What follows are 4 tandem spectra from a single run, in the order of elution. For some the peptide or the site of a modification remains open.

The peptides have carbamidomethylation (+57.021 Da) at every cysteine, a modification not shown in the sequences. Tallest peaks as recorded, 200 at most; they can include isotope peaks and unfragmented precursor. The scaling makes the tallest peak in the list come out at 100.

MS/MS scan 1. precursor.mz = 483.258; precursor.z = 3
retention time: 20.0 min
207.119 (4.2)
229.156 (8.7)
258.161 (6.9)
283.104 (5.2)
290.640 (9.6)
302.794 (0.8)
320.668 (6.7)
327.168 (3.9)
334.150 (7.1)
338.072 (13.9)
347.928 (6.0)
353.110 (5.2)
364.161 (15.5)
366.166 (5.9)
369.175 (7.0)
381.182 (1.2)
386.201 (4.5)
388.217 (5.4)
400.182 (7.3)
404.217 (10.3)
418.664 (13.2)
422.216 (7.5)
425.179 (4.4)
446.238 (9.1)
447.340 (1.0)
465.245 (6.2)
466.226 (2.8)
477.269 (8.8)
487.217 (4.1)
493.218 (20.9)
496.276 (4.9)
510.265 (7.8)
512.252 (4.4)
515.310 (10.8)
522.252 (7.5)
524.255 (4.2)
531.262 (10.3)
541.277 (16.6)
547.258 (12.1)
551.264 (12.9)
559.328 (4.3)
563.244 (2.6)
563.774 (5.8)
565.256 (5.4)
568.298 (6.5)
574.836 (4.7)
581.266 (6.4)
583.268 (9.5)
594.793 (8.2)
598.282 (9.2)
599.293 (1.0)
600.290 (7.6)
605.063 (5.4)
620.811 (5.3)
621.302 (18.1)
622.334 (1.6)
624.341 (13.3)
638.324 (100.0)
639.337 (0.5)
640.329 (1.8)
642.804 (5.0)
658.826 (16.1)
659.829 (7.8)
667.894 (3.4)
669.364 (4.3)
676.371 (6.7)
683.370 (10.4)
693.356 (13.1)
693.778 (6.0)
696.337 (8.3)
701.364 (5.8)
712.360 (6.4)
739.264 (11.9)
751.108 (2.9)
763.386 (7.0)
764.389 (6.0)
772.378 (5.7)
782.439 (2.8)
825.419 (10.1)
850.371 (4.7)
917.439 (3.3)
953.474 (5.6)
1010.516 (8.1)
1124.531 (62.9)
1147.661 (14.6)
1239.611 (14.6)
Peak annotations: y3 +EQK at 404.217, y4 +H at 541.277, y5 +P at 638.324, y10 at 1124.531, b5 at 496.276, b6 +Q at 624.341, y3-H2O at 386.201, y4-NH3 at 524.255, y5-NH3 at 621.302, y12-H2O²⁺ at 658.826, b7-H2O at 693.356, b12-NH3²⁺ at 642.804, PHE internal at 364.161, PLN(+0.98)GQS internal at 598.282
Ranked matches:
1) IPLN(+0.98)GQSVPHEQK | 65%
2) IPLNGQ(+0.98)SVPHEQK | 30%
The site of the modification is ambiguous.

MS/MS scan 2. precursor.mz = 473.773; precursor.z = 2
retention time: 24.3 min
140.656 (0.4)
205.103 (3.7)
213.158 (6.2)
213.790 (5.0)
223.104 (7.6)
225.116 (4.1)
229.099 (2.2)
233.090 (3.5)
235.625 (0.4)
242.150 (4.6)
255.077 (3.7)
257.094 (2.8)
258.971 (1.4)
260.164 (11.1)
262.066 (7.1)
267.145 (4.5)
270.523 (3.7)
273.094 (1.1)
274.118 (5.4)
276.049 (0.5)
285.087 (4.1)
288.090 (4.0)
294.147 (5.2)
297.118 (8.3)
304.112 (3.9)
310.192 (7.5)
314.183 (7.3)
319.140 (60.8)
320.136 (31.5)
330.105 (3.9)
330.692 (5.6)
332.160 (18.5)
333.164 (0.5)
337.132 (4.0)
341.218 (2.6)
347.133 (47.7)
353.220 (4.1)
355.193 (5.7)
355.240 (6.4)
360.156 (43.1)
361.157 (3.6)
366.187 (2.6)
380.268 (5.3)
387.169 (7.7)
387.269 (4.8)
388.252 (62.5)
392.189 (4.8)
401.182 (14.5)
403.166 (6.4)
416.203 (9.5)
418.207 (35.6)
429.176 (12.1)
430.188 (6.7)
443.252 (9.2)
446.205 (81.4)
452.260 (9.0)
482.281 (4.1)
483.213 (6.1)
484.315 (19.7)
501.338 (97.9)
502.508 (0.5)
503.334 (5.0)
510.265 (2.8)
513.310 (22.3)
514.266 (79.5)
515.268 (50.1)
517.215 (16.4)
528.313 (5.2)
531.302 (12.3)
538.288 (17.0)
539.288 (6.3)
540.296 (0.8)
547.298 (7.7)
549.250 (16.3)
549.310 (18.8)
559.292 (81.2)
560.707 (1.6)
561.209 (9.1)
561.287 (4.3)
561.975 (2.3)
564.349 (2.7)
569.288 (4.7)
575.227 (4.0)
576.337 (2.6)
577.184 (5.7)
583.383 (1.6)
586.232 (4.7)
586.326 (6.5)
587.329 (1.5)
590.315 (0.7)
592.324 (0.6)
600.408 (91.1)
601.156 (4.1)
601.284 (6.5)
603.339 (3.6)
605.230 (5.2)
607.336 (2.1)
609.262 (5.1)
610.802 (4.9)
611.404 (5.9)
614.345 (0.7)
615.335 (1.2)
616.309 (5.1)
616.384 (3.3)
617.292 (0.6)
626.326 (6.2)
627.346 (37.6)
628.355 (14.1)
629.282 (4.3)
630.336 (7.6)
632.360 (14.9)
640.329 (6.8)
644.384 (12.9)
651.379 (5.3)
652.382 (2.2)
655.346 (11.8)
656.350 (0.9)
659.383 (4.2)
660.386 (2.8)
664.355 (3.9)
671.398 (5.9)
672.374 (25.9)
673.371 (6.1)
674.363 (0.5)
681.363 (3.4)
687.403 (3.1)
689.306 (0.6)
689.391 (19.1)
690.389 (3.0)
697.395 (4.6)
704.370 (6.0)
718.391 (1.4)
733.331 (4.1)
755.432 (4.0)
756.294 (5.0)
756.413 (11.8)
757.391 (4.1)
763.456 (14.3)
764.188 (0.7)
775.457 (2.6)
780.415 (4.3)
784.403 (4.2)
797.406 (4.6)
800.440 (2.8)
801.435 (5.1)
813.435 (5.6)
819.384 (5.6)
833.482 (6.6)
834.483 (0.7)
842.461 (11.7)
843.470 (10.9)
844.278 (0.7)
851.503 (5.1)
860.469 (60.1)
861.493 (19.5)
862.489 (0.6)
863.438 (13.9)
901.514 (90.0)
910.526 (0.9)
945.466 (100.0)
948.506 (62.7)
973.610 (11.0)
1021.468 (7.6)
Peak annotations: y3 +IQK at 388.252, y4 +I at 501.338, y5 +V at 600.408, y6 +Y at 763.456, b3 +NS(-18.01)Y at 347.133, b4 +V at 446.205, b5 +I at 559.292, b6 +I at 672.374, b7 +Q at 800.440, y4-NH3 at 484.315, y5-NH3 at 583.383, b3-NH3 at 330.105, b4-NH3 at 429.176, b6-NH3 at 655.346, a3 at 319.140, a4 at 418.207, S(-18.01)YV internal at 332.160, S(-18.01)YV internal 13C at 333.164, b6-NH3 13C at 656.350
Ranked matches:
1) NS(-18.01)YVIIQK | 85%
Mods: dehydration on S2
Theoretical neutral mass: 945.5284 Da

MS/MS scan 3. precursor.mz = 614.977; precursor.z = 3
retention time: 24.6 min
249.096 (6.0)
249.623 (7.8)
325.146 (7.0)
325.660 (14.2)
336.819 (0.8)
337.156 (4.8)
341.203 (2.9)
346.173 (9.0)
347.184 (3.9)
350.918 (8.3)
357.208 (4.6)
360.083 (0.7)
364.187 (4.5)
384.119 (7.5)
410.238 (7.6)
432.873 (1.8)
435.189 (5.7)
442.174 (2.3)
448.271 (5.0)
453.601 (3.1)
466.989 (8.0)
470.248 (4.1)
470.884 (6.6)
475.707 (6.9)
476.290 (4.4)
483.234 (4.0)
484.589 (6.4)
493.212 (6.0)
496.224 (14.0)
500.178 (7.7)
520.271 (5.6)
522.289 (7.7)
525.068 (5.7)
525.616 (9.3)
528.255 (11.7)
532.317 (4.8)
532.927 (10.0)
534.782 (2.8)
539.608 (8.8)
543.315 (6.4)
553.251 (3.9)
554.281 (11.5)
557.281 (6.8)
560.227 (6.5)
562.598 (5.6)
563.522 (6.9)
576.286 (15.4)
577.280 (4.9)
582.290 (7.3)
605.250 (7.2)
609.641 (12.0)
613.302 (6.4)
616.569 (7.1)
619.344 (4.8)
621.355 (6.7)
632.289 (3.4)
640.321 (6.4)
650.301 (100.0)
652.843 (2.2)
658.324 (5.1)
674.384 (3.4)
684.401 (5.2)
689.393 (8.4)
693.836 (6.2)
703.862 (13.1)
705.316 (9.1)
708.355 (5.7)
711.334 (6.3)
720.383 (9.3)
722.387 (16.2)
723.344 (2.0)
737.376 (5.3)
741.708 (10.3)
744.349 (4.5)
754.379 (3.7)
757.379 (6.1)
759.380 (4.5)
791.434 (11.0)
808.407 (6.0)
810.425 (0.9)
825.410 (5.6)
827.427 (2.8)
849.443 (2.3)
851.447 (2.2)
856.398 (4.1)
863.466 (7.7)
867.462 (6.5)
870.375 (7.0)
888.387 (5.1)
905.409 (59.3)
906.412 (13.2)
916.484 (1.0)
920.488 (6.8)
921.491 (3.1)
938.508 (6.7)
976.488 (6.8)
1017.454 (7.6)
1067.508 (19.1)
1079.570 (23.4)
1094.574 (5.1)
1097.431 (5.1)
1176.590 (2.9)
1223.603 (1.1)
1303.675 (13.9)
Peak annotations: y4 at 496.224, y5 +G at 553.251, y6 +P at 650.301, y6²⁺ at 325.660, y9 +PSA at 905.409, y16³⁺ at 577.280, b3 +IDK at 357.208, b4 +Y at 520.271, b5 +V at 619.344, b6 +T at 720.383, b7 +F at 867.462, b8 +A at 938.508, y6-H2O at 632.289, y9-NH3 at 888.387, y16-H2O²⁺ at 856.398, b7-H2O at 849.443, b8-H2O at 920.488, b11-NH3 at 1176.590, YVT-H2O internal at 346.173, YVT internal at 364.187, y9 13C at 906.412, b8-H2O 13C at 921.491
Ranked matches:
1) IDKYVTFAPSAPGHDS(-18.01)R | 45%
2) IDKYVTFAPSAPGHD(-18.01)SR | 45%
The site of the modification is ambiguous.

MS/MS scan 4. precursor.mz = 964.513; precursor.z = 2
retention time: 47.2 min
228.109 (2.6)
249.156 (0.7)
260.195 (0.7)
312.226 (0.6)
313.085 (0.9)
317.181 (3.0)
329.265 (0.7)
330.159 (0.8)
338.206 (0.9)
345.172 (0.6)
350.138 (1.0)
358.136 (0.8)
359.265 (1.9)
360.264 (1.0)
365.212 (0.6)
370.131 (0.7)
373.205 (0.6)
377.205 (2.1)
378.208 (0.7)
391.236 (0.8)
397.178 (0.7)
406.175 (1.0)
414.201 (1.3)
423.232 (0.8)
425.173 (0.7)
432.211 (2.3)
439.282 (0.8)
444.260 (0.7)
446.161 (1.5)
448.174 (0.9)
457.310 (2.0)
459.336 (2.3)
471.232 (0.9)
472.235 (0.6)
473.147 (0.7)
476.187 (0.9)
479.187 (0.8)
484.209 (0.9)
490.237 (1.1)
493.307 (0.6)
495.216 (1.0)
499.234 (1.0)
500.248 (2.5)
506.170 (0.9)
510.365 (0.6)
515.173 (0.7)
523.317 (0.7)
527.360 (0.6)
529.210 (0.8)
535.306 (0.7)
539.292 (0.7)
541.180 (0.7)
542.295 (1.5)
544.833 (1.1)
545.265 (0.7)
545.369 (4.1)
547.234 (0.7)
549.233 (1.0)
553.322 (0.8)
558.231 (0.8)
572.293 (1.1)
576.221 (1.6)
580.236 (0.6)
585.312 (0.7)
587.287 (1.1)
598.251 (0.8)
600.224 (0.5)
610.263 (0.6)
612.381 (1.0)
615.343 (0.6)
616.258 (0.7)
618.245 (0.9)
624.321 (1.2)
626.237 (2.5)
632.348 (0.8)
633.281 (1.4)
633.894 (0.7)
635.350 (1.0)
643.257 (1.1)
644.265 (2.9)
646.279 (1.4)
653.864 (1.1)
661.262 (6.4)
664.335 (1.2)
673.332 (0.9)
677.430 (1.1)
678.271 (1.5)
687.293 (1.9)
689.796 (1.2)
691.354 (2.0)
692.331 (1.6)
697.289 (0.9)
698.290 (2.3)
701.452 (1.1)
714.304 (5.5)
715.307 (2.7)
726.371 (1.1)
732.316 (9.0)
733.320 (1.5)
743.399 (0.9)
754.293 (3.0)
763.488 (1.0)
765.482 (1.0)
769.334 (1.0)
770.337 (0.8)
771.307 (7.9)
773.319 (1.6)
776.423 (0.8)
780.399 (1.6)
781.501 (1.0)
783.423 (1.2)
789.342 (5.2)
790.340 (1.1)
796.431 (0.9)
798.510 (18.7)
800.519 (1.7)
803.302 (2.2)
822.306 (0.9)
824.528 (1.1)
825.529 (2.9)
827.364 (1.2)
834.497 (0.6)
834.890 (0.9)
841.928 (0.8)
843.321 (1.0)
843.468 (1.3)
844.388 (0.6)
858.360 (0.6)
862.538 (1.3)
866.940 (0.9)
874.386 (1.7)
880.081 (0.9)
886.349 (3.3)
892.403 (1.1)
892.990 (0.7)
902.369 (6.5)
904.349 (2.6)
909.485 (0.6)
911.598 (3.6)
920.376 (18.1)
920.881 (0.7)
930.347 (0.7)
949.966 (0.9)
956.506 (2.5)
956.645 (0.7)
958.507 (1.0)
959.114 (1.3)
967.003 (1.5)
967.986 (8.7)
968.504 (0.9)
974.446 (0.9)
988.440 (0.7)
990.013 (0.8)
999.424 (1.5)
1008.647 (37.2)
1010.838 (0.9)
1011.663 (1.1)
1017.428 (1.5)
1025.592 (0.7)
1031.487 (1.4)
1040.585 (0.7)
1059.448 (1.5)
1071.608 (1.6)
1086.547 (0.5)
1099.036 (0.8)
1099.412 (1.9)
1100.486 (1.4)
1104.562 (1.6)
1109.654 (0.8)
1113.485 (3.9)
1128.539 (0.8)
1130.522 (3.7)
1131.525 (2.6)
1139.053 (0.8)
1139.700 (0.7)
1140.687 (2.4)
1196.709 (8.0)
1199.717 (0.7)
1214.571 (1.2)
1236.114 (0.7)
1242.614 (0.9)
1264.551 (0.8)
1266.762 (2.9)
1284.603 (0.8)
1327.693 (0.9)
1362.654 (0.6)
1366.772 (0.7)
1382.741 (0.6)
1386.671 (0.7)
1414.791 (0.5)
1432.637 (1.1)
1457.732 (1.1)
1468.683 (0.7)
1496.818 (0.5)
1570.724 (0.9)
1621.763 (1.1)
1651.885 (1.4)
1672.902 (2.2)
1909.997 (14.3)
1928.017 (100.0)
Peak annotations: y3 +LVK at 359.265, y5 +SV at 545.369, y7 +GV at 701.452, y8 +P at 798.510, y9 +L at 911.598, y10 +P at 1008.647, y11 +M at 1139.700, y12 +G at 1196.709, y15 +DNA at 1496.818, b4 at 345.172, b5 +S at 432.211, b6 +D at 547.234, b8 +NA at 732.316, b9 +G at 789.342, b10 +M at 920.376, b11 +P at 1017.428, b12 +L at 1130.522, b14 +PG at 1284.603, y5-H2O at 527.360, y16-H2O²⁺ at 783.423, b5-H2O at 414.201, b7-H2O at 643.257, b7-NH3 at 644.265, b8-H2O at 714.304, b10-H2O at 902.369, b11-H2O at 999.424, b12-NH3 at 1113.485, a4 at 317.181, p at 1928.017, VLV internal at 312.226, DNAG internal at 358.136, b8-H2O 13C at 715.307, b8 13C at 733.320, b9 13C at 790.340, b12 13C at 1131.525
Ranked matches:
1) SGTVSDNAGMPLPGVSVLVK | 90%
Mods: none
Theoretical neutral mass: 1927.0085 Da

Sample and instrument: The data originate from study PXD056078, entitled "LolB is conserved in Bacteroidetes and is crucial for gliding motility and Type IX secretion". Biological source: Flavobacterium johnsoniae. Cleaved with trypsin. Which instrument? timsTOF Pro.